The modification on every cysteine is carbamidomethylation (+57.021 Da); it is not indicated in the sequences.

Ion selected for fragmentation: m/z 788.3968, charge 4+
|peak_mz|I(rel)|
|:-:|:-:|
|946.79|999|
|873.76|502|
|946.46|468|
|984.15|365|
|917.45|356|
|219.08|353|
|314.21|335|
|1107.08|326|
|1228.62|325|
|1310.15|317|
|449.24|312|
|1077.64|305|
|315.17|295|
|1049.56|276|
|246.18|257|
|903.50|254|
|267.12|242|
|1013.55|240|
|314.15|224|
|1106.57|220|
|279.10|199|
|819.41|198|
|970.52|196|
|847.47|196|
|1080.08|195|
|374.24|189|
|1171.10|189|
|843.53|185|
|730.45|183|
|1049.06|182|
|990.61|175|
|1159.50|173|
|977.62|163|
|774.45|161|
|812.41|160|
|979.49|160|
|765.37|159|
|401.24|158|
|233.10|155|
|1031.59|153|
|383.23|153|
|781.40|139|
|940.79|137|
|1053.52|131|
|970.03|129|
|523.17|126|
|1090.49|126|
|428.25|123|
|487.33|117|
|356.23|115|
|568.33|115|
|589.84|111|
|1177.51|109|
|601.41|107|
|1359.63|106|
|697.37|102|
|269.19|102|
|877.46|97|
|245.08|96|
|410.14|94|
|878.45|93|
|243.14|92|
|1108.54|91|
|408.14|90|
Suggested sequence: SIISMYDEDASGKLGFEEFKETWLQVK [0.99]
Modified residues: none; Molecular formula: C143H216N32O46S; Precursor mass error: +9.9 ppm; Bonds covered: 18 of 26; Taxon: Nematostella vectensis; Order taken from the database: S1-I2, G12-K13, L14-E18, T22-W23, V26-K27
Ion assignments:
| m/z | ion |
|---|---|
| 946.79 | y24^3 M+1 |
| 873.76 | y22^3 |
| 946.46 | y24^3 |
| 984.15 | y25^3 |
| 917.45 | y23^3 |
| 219.08 | int(SM) |
| 314.21 | b3 |
| 1107.08 | y19^2 M+1 |
| 1228.62 | y21^2 |
| 1310.15 | y22^2 |
| 1049.56 | y18^2 M+1 |
| 246.18 | y2 |
| 903.50 | y7 |
| 1013.55 | y17^2 |
| 1106.57 | y19^2 |
| 279.10 | int(YD) |
| 819.41 | y21^3 |
| 970.52 | y16^2 M+1 |
| 374.24 | y3 |
| 1171.10 | y20^2 |
| 1049.06 | y18^2 |
| 774.45 | y6 |
| 812.41 | y13-NH3^2 |
| 401.24 | b4 |
| 1031.59 | y8 |
| 383.23 | b4-H2O |
| 970.03 | y16^2 |
| 523.17 | int(YDED) |
| 487.33 | y4 |
| 356.23 | y3-H2O |
| 589.84 | y9^2 |
| 877.46 | y14^2 |
| 245.08 | int(DE) |
| 410.14 | int(MYD) |
| 408.14 | int(YDE) |

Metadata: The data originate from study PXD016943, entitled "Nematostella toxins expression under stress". Sampled organism(s): Nematostella vectensis. enzyme=trypsin. Peptides were fragmented with HCD and the spectra were recorded on Q Exactive.